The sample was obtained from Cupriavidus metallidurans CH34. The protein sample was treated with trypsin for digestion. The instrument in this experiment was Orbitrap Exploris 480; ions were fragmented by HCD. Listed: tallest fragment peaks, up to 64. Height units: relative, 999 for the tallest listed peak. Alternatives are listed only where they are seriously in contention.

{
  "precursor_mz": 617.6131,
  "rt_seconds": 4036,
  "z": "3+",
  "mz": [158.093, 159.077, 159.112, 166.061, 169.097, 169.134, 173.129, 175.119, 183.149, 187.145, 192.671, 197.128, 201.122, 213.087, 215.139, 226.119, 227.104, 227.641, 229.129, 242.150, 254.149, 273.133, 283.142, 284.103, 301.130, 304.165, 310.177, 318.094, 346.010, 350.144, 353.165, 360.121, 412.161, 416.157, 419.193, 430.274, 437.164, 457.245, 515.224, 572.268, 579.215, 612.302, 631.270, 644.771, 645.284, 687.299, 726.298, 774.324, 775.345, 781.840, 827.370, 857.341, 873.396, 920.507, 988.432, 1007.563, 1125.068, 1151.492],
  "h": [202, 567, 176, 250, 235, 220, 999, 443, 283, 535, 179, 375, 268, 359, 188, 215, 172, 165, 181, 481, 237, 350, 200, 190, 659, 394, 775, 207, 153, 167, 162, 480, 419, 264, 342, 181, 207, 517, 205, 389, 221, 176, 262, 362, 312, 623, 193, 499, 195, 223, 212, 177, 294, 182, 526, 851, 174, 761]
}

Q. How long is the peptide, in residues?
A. 15 residues.

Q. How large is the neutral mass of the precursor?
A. The m/z less the proton mass (1.00728), all multiplied by 3, is 1849.817 Da.

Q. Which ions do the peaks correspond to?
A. y(2) +YK at 310.18 | y(3) +F at 457.25 | y(3)(2+) at 229.13 | y(4) +D at 572.27 | y(5) +N[Deamidated] at 687.30 | y(6) +S at 774.32 | y(7) +V at 873.40 | y(8) +D at 988.43 | y(9) +Y at 1151.49 | y(10)(2+) +H at 644.77 | y(11)(2+) +Y at 726.30 | b(2) +AS at 159.08 | y(12)-17(2+) at 781.84 | b(3)-18 at 254.15 | b(11)-18(2+) at 631.27 | SN[Deamidated]D internal at 318.09 | HYD internal at 416.16 | HYDV internal at 515.22

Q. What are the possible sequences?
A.
* ASIQYHYDVSN[Deamidated]DFYK	0.99

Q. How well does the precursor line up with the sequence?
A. The computed m/z is 617.6126; the error is therefore +0.9 ppm.

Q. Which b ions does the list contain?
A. b2.